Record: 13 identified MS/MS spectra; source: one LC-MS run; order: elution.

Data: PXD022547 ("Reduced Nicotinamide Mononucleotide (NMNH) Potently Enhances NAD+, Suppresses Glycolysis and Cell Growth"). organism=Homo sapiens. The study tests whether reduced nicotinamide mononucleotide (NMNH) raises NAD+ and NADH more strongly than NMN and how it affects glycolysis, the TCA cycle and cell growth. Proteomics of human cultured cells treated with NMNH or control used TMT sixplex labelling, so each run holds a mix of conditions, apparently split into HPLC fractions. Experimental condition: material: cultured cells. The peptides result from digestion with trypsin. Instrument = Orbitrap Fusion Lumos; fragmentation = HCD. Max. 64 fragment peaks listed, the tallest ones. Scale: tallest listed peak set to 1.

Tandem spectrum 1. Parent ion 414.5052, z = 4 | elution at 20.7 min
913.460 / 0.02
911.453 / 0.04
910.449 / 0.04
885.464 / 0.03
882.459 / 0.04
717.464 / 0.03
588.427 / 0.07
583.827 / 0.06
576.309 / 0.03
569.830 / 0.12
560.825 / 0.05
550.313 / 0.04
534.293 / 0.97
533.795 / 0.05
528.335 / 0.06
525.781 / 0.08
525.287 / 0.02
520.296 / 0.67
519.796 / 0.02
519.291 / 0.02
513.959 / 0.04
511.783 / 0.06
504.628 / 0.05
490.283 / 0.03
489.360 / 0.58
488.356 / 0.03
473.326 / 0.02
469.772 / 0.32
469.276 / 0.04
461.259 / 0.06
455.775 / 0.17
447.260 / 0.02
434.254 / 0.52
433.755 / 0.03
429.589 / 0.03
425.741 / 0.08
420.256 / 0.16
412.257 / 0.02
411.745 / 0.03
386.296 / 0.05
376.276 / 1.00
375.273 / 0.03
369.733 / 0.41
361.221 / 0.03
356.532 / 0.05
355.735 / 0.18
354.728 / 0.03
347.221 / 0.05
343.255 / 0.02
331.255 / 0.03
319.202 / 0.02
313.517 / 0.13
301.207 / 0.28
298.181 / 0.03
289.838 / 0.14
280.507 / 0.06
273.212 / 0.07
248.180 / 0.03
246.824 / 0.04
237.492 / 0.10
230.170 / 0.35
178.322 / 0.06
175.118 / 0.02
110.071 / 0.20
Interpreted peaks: 376.276 y1+, 489.360 y2+, 588.427 y3+, 717.464 y4+, 369.733 b4++, 246.824 b4+++, 434.254 b5++, 289.838 b5+++, 469.772 b6++, 313.517 b6+++, 534.293 b7++, 356.532 b7+++, 583.827 b8++, 519.291 y7-NH3++, 361.221 b4-NH3++, 425.741 b5-NH3++, 461.259 b6-NH3++, 525.287 b7-H2O++, 525.781 b7-NH3++, 110.071 imm H, 230.170 tag ion, 519.796 y7-NH3++ M+1
Candidates:
- RK[TMT6plex]SHEAEVLK[TMT6plex] (very strong, 99%)
Neutral mass: 1653.992 Da; Order not shown by the fragments: R1-H4

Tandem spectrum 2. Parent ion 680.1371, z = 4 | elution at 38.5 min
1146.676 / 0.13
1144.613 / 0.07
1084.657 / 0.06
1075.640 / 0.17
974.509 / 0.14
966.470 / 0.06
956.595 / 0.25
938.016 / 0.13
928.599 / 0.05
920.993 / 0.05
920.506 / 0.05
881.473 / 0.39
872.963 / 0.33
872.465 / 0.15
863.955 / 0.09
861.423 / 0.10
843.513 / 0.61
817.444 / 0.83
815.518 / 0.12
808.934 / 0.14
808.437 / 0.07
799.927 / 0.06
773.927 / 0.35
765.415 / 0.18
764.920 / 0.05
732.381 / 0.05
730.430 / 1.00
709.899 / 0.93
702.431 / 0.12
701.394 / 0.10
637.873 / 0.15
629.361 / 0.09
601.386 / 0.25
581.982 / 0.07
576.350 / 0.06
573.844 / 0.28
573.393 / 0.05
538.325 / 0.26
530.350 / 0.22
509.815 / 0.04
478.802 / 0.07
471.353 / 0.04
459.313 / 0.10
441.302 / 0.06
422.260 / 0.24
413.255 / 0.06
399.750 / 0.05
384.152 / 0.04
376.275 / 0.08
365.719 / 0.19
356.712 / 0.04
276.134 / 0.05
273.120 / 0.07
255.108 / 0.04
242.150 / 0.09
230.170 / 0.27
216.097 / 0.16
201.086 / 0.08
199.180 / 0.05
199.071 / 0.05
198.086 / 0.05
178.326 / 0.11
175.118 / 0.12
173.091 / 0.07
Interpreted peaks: 175.118 y1+, 509.815 y7++, 1075.640 y8+, 538.325 y8++, 1146.676 y9+, 573.844 y9++, 637.873 y10++, 709.899 y12++, 773.927 y13++, 817.444 y14++, 881.473 y15++, 938.016 y16++, 459.313 b2+, 530.350 b3+, 601.386 b4+, 730.430 b5+, 365.719 b5++, 843.513 b6+, 422.260 b6++, 956.595 b7+, 478.802 b7++, 1084.657 b8+, 629.361 y10-NH3++, 764.920 y13-H2O++, 765.415 y13-NH3++, 808.437 y14-H2O++, 808.934 y14-NH3++, 872.465 y15-H2O++, 872.963 y15-NH3++, 441.302 b2-H2O+, 356.712 b5-H2O++, 413.255 b6-H2O++, 573.393 a4+, 702.431 a5+, 815.518 a6+, 928.599 a7+, 173.091 internal-TA, 198.086 internal-QS-H2O, 201.086 internal-AE, 216.097 internal-QS, 242.150 internal-LQ, 255.108 internal-SQG-H2O, 273.120 internal-SQG, 471.353 internal-LK[TMT6plex], 230.170 tag ion
Candidates:
- K[TMT6plex]TAAELLQSQGSQAGGSQTLK[TMT6plex]R (very strong, 99%)
Neutral mass: 2716.519 Da; Order not shown by the fragments: K1-T2, G11-S12, G16-K21

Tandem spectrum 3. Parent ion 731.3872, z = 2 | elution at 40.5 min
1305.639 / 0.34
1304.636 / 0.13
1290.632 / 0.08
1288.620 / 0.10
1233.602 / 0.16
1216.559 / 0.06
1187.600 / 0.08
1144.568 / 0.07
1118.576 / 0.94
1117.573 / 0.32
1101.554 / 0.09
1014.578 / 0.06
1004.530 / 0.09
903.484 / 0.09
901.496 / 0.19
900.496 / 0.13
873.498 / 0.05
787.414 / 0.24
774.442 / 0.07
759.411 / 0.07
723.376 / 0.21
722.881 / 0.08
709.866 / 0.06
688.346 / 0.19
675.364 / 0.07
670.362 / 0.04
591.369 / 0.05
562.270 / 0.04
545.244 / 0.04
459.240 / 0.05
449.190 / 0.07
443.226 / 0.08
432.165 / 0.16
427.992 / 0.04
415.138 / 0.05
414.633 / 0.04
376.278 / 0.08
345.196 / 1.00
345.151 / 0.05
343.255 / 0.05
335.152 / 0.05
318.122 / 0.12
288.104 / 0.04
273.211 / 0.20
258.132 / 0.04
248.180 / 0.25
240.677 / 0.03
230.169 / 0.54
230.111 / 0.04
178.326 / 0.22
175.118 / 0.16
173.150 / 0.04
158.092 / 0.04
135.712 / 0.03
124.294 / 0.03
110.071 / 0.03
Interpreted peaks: 175.118 y1+, 335.152 y2+, 449.190 y3+, 562.270 y4+, 675.364 y5+, 1117.573 y9+, 345.196 b1+, 459.240 b2+, 688.346 b4+, 787.414 b5+, 900.496 b6+, 158.092 y1-NH3+, 318.122 y2-NH3+, 432.165 y3-NH3+, 545.244 y4-NH3+, 443.226 y7-NH3++, 722.881 p-NH3++, 230.169 tag ion
Candidates:
- [TMT6plex]-N[Deamidated]NTQVLINC[Carbamidomethyl]R (very strong, 99%)
Neutral mass: 1460.760 Da; Order not shown by the fragments: T3-Q4

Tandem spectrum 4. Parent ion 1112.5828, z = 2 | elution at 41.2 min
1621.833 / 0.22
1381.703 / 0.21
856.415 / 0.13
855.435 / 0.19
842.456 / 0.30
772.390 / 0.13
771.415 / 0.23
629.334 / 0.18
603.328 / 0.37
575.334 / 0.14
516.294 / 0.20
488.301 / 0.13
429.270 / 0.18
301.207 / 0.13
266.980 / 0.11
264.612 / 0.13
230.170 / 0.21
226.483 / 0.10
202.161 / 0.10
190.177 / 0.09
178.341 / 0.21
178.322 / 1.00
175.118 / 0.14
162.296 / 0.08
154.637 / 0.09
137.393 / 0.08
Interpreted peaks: 175.118 y1+, 629.334 y6+, 855.435 y8+, 1381.703 y14+, 301.207 b1+, 429.270 b2+, 516.294 b3+, 603.328 b4+, 771.415 b6+, 842.456 b7+, 488.301 a3+, 575.334 a4+, 230.170 tag ion
Candidates:
- [TMT6plex]-AQSSPAAPASLSAPEPASQAR selected as M+1 (strong, 90%)
Neutral mass: 2223.151 Da (M+1 peak); Order not shown by the fragments: P5-A6, P8-A13, P14-E15, P16-A20

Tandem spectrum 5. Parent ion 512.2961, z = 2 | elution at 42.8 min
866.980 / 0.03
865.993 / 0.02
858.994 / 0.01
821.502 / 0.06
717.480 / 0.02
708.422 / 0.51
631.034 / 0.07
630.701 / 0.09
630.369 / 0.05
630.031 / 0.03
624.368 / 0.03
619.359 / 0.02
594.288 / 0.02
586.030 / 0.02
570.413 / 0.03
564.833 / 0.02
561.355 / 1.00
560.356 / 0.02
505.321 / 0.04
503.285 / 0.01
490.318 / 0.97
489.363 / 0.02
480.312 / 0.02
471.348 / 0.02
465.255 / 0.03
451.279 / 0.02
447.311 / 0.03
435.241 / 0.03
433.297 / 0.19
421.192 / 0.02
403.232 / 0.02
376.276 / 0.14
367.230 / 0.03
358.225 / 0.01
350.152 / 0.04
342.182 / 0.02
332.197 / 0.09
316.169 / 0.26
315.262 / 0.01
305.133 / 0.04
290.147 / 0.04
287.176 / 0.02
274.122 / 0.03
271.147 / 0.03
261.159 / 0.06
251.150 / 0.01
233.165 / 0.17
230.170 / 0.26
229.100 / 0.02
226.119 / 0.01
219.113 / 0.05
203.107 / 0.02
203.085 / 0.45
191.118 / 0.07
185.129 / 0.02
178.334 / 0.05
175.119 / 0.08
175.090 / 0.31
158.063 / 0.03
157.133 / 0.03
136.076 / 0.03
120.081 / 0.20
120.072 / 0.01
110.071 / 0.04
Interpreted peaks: 376.276 y1+, 433.297 y2+, 490.318 y3+, 561.355 y4+, 708.422 y5+, 821.502 y6+, 203.085 b2+, 316.169 b3+, 175.090 a2+, 157.133 internal-AL-CO, 185.129 internal-AL, 191.118 internal-FA-CO, 219.113 internal-FA, 233.165 internal-LF-CO, 261.159 internal-LF, 332.197 internal-ALF, 403.232 internal-ALFA, 120.081 imm F, 230.170 tag ion
Candidates:
- MALFAGGK[TMT6plex] (very strong, 99%)
Neutral mass: 1022.578 Da; Order not shown by the fragments: M1-A2

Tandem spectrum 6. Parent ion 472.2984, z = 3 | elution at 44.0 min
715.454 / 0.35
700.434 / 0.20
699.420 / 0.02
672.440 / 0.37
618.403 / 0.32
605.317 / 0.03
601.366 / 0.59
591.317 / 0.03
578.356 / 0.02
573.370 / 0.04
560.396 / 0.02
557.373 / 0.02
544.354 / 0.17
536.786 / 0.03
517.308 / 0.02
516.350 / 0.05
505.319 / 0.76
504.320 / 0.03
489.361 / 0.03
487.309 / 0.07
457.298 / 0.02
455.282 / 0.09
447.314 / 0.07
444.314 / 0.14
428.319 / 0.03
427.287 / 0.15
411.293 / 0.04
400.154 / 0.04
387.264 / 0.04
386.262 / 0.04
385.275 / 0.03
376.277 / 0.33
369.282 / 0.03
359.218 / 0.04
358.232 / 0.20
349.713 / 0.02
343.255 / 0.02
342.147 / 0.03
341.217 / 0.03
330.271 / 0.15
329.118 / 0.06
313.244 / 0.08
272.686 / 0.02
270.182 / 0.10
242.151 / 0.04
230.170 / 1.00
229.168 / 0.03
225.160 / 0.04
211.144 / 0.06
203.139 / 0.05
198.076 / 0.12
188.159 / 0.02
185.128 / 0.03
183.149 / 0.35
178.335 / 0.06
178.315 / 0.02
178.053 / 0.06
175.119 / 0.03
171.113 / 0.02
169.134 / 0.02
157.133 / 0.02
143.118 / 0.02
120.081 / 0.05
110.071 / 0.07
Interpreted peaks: 376.277 y1+, 505.319 y2+, 618.403 y3+, 715.454 y4+, 358.232 y4++, 601.366 b3+, 700.434 b4+, 487.309 y2-H2O+, 330.271 a1+, 516.350 a2+, 573.370 a3+, 672.440 a4+, 183.149 internal-PI-CO, 211.144 internal-PI, 230.170 tag ion
Candidates:
- K[TMT6plex]WGVPIEK[TMT6plex] (strong, 90%)
Neutral mass: 1413.873 Da; Order not shown by the fragments: K1-G3

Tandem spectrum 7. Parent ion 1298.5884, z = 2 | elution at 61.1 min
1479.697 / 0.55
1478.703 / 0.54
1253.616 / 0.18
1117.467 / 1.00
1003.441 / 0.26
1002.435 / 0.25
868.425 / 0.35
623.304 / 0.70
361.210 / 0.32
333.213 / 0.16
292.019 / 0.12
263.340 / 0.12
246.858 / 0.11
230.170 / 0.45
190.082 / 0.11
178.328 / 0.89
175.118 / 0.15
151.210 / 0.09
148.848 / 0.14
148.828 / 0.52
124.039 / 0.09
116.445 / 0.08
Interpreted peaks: 175.118 y1+, 868.425 y8+, 1478.703 y14+, 361.210 b1+, 623.304 b3+, 1002.435 b6+, 1117.467 b7+, 333.213 a1+, 230.170 tag ion, 1003.441 b6+ M+1, 1479.697 y14+ M+1
Candidates:
- [TMT6plex]-MFDYTDDPEGPVMPGSHSVER selected as M+1 (strong, 90%)
Neutral mass: 2595.162 Da (M+1 peak); Order not shown by the fragments: F2-D3, Y4-D6, P8-M13, P14-E20

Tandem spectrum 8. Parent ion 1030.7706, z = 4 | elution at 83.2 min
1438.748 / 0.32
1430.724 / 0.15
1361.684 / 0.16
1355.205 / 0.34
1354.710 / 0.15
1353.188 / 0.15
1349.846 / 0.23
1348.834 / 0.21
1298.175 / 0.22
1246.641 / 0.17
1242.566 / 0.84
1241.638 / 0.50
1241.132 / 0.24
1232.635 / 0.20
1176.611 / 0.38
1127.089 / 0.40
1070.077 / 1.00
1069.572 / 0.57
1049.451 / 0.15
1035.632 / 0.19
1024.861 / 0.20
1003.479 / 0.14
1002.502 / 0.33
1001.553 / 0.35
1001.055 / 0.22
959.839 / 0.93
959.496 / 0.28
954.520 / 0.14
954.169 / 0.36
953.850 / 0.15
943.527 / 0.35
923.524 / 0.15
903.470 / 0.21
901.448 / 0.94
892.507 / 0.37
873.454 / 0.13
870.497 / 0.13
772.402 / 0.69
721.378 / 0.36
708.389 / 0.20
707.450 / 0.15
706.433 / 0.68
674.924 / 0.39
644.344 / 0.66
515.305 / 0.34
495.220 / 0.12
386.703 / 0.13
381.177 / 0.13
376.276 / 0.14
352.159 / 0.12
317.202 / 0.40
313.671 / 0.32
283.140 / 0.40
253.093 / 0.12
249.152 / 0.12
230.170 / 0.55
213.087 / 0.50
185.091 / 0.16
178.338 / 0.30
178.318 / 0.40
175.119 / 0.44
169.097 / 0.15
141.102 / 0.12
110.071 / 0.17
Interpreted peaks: 175.119 y1+, 706.433 y6+, 892.507 y7+, 1348.834 y9+, 674.924 y9++, 943.527 y13++, 1001.055 y14++, 1069.572 y15++, 1127.089 y16++, 1176.611 y17++, 1241.132 y18++, 1354.710 y20++, 903.470 y20+++, 1438.748 y22++, 959.496 y22+++, 317.202 b1+, 515.305 b3+, 644.344 b4+, 772.402 b5+, 901.448 b6+, 1242.566 b9+, 1232.635 y18-NH3++, 873.454 a6+, 141.102 internal-PA-CO, 169.097 internal-PA, 185.091 internal-PD-CO, 213.087 internal-PD, 253.093 internal-DH, 283.140 internal-PAN, 352.159 internal-VDH, 381.177 internal-PDPA, 495.220 internal-PDPAN, 110.071 imm H, 230.170 tag ion, 959.839 y22+++ M+1, 1001.553 y14++ M+1, 1070.077 y15++ M+1, 1241.638 y18++ M+1, 1349.846 y9+ M+1, 1355.205 y20++ M+1
Candidates:
- [TMT6plex]-SPTEQEEPDPANLEVDHDFFQDK[TMT6plex]VWPHLALR selected as M+2 (very strong, 98%)
Neutral mass: 4119.053 Da (M+2 peak); Order not shown by the fragments: P2-T3, E7-D9, P10-A11, N12-L13, F19-D22, K23-V24, P26-L30

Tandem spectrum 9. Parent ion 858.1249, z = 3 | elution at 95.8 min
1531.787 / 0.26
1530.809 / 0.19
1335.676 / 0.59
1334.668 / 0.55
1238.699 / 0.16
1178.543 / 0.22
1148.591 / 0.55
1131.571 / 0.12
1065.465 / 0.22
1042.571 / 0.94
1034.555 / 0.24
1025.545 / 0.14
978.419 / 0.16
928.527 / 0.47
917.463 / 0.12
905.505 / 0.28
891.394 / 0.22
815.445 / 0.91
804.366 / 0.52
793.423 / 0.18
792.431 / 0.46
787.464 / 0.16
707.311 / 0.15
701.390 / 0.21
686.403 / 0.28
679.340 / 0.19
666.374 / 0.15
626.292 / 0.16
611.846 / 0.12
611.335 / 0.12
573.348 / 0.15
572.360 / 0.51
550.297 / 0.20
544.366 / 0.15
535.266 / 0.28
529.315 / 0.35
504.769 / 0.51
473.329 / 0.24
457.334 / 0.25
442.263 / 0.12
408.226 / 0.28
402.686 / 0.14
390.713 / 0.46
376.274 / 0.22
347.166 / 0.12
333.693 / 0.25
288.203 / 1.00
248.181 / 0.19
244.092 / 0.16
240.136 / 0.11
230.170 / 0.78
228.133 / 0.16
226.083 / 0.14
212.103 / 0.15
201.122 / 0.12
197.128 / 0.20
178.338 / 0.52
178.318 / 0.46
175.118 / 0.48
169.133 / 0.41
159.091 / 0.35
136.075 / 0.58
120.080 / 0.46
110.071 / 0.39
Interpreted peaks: 175.118 y1+, 288.203 y2+, 550.297 y4+, 679.340 y5+, 792.431 y6+, 905.505 y7+, 1034.555 y8+, 1148.591 y9+, 1334.668 y10+, 457.334 b2+, 572.360 b3+, 686.403 b4+, 815.445 b5+, 408.226 b5++, 928.527 b6+, 1042.571 b7+, 1238.699 b9+, 1131.571 y9-NH3+, 1025.545 b7-NH3+, 611.335 b9-NH3++, 544.366 a3+, 169.133 internal-PV-CO, 197.128 internal-PV, 212.103 internal-NP, 226.083 internal-NE-H2O, 228.133 internal-LN, 244.092 internal-NE, 626.292 internal-PVWNE, 120.080 imm F, 159.091 imm W, 230.170 tag ion, 1335.676 y10+ M+1
Candidates:
- K[TMT6plex]VDNELNPVWNEILEFDLR (very strong, 99%)
Neutral mass: 2571.353 Da; Order not shown by the fragments: K1-V2, P8-V9, F16-D17

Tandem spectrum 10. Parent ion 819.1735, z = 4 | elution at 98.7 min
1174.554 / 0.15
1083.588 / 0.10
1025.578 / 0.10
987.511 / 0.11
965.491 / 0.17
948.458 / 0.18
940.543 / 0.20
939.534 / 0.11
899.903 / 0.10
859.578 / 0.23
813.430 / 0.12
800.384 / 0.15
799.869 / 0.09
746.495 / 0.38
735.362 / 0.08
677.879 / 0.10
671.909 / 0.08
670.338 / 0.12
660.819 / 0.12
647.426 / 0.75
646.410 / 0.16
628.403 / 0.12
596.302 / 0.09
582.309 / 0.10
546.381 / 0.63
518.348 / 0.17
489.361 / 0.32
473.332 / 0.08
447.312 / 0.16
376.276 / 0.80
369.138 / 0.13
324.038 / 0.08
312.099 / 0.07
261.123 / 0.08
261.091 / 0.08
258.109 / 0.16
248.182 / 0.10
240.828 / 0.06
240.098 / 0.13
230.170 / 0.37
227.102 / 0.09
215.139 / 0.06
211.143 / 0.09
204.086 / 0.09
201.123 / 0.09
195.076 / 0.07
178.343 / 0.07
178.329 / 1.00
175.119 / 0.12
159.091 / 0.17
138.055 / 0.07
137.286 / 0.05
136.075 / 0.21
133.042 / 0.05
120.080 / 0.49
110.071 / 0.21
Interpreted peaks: 376.276 y1+, 489.361 y2+, 546.381 y3+, 647.426 y4+, 746.495 y5+, 859.578 y6+, 965.491 b9+, 596.302 b11++, 735.362 b13++, 799.869 b14++, 948.458 b9-NH3+, 1174.554 b11-NH3+, 660.819 b12-H2O++, 899.903 b16-H2O++, 201.123 internal-VT, 211.143 internal-PI, 227.102 internal-PE, 240.098 internal-EQ-H2O, 258.109 internal-EQ, 261.091 internal-ME, 110.071 imm H, 120.080 imm F, 230.170 tag ion
Candidates:
- QFAPIHAEAPEFMEMSVEQEILVTGIK[TMT6plex] (strong, 90%)
Neutral mass: 3272.665 Da; Order not shown by the fragments: Q1-A9, P10-E11, F12-M13, M15-I21

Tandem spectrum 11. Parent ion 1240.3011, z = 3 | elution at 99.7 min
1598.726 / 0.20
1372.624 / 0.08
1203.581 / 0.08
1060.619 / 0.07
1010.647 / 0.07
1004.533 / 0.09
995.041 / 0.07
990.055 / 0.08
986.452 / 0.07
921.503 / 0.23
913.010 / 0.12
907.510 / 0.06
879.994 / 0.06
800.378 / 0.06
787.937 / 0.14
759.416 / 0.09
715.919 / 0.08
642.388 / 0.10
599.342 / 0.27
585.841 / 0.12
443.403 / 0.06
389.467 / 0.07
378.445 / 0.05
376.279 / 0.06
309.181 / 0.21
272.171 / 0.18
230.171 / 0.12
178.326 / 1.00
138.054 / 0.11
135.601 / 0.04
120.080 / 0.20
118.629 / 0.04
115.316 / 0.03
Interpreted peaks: 272.171 y2+, 986.452 y8+, 1372.624 y12+, 1598.726 y14+, 1010.647 b4+, 585.841 b5++, 642.388 b6++, 715.919 b7++, 787.937 b9++, 879.994 b11++, 921.503 b12-H2O++, 995.041 b13-H2O++, 120.080 imm F, 230.171 tag ion
Candidates:
- [TMT6plex]-K[TMT6plex]FYLC[Carbamidomethyl]LFSGPSTFIPEGLSENQDEVEPR selected as M+1 (strong, 90%)
Neutral mass: 3717.881 Da (M+1 peak); Order not shown by the fragments: K1-L4, S8-G9, P10-S11, T12-I14, P15-E16, G17-E20, N21-E26, P27-R28

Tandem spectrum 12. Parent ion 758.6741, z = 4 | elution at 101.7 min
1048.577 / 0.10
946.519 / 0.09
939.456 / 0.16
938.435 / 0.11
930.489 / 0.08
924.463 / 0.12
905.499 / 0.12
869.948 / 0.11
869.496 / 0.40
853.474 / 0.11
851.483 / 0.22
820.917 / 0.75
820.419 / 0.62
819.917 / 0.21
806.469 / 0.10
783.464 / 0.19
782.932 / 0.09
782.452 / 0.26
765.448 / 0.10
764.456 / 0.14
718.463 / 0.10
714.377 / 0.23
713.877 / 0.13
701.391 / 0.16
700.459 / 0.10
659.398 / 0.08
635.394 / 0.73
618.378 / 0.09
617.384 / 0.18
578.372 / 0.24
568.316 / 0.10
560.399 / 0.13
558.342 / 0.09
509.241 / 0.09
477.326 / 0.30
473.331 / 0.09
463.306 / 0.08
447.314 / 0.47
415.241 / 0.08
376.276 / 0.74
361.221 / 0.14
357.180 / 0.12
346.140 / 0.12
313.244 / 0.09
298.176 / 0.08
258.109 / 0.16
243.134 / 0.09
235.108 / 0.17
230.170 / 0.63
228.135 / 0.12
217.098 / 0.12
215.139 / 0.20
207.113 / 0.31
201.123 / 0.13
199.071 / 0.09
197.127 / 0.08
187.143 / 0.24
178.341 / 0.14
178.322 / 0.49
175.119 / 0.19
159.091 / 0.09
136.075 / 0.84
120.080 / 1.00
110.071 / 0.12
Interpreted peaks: 376.276 y1+, 477.326 y2+, 578.372 y3+, 635.394 y4+, 869.496 y6+, 235.108 b2+, 568.316 b8++, 617.384 y4-H2O+, 764.456 y5-H2O+, 851.483 y6-H2O+, 217.098 b2-H2O+, 346.140 b3-H2O+, 207.113 a2+, 357.180 internal-VQE, 558.342 internal-AEK[TMT6plex], 659.398 internal-TAEK[TMT6plex], 120.080 imm F, 230.170 tag ion
Candidates:
- FSELTAEK[TMT6plex]LGFAGLVQEISFGTTK[TMT6plex] (strong, 90%)
Neutral mass: 3030.667 Da; Order not shown by the fragments: F1-S2, E3-K8, L9-I18, S19-F20

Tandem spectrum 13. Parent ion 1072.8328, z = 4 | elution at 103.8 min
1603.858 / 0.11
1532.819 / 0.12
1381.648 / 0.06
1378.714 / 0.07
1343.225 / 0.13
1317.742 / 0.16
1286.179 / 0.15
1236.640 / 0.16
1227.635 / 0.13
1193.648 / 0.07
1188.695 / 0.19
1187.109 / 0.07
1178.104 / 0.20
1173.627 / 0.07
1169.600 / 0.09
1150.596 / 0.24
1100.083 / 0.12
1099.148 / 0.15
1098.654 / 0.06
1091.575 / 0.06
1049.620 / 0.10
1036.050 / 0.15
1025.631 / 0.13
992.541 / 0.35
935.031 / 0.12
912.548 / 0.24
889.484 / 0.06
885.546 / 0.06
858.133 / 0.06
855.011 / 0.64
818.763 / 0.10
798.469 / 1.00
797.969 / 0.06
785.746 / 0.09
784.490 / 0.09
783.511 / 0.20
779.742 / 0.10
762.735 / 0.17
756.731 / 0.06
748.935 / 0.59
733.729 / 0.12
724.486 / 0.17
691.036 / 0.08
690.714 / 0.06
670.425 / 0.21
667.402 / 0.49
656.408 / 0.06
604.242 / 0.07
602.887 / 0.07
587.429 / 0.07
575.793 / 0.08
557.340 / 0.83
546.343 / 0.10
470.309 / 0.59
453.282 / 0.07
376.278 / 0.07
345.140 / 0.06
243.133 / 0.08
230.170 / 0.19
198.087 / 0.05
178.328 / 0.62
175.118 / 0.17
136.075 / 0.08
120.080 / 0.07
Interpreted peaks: 175.118 y1+, 470.309 y4+, 557.340 y5+, 670.425 y6+, 783.511 y7+, 912.548 y8+, 1025.631 y9+, 1188.695 y10+, 1317.742 y11+, 1532.819 y13+, 1603.858 y14+, 587.429 b1+, 724.486 b2+, 546.343 b6++, 602.887 b7++, 667.402 b8++, 748.935 b9++, 798.469 b10++, 855.011 b11++, 935.031 b12++, 992.541 b13++, 1036.050 b14++, 691.036 b14+++, 1100.083 b15++, 733.729 b15+++, 762.735 b16+++, 1187.109 b17++, 1236.640 b18++, 1286.179 b19++, 453.282 y4-NH3+, 1091.575 b15-NH3++, 1178.104 b17-H2O++, 1227.635 b18-H2O++, 243.133 internal-LE, 345.140 internal-SQE, 136.075 imm Y, 230.170 tag ion
Candidates:
- [TMT6plex]-K[TMT6plex]HPAAQLEYVIC[Carbamidomethyl]DSQSSVVLASQEYLELLSPVVR selected as M+1 (very strong, 99%)
Neutral mass: 4287.302 Da (M+1 peak); Order not shown by the fragments: P3-Q6, S22-Q23, P31-V33